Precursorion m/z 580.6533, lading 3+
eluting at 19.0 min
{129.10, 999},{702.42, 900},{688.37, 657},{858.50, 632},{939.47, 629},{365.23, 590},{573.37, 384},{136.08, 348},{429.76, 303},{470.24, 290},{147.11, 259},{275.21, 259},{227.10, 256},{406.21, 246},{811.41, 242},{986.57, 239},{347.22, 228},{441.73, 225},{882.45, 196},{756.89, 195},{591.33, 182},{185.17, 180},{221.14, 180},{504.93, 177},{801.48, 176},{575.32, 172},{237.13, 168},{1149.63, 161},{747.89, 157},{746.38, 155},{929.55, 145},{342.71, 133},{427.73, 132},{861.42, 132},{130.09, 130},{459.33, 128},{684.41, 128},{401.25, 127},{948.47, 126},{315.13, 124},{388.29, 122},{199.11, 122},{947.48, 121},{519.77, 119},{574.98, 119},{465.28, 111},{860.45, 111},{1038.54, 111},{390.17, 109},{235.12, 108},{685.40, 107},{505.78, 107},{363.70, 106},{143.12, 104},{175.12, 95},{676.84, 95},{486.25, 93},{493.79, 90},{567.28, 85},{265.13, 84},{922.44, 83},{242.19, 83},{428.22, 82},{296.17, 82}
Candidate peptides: {"KVHPEYGAGVENALKK": "very strong"}
Modified residues: none | Formula: C78H126N22O23 | Error: +0.8 ppm | Share of listed intensity explained: 86% | Residues the ladder does not order: K1-V2, P4-E5
Assignments: 147.11 is y1 +K; 275.21 is y2 +K; 388.29 is y3 +L; 459.33 is y4 +A; 573.37 is y5 +N; 702.42 is y6 +E; 801.48 is y7 +V; 401.25 is y7++; 858.50 is y8 +G; 429.76 is y8++; 929.55 is y9 +A; 465.28 is y9++; 986.57 is y10 +G; 493.79 is y10++; 1149.63 is y11 +Y; 575.32 is y11++; 688.37 is y13++ +PE; 756.89 is y14++ +H; 504.93 is y14+++; 365.23 is b3 +KVH; 591.33 is b5 +PE; 296.17 is b5++; 811.41 is b7 +YG; 406.21 is b7++; 882.45 is b8 +A; 441.73 is b8++; 939.47 is b9 +G; 470.24 is b9++; 1038.54 is b10 +V; 519.77 is b10++; 676.84 is b13++ +ENA; 129.10 is y1-H2O; 130.09 is y1-NH3; 684.41 is y6-H2O; 685.40 is y6-NH3; 342.71 is y6-H2O++; 747.89 is y14-H2O++; 347.22 is b3-H2O; 922.44 is b9-NH3; 574.98 is precursor-NH3+++; 199.11 is int PE-CO; 227.10 is int PE; 235.12 is int HP; 237.13 is int VH; 242.19 is int LK; 315.13 is int ENA; 390.17 is int PEY; 136.08 is imm. Y

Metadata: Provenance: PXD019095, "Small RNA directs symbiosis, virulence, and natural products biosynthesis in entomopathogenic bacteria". Sample origin: Photorhabdus laumondii. The digesting enzyme was trypsin. Recorded on Q Exactive.